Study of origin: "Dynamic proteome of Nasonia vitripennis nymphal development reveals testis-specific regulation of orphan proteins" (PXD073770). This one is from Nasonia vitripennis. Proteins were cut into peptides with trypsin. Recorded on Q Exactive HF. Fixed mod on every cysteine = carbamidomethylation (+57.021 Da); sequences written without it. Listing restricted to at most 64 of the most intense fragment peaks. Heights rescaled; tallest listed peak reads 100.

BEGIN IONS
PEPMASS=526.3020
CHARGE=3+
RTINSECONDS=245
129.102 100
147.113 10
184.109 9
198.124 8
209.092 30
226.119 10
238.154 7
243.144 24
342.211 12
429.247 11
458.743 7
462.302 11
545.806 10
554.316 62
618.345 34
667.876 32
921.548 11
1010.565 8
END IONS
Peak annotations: {"y1 +K": 147.113, "y4 +PAN": 429.247, "y9": 1010.565, "y10++ +P": 554.316, "y12++ +GA": 618.345, "y13++ +V": 667.876, "b2 +NK": 243.144, "b3 +V": 342.211, "y1-H2O": 129.102, "y10-NH3++": 545.806, "b2-NH3": 226.119}
Putative peptide: NKVGAPPKNNKPANK
Estimated confidence: 0.90
Mods: none | Chemical formula: C68H117N23O20 | Theoretical neutral mass: 1575.8845 Da | Error: -0.2 ppm | Matched intensity: 79% | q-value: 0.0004 | Neutral mass: 1575.884 Da | Order not fixed by the main ion series: N1-K2, G4-A5, P7-K11, P12-N14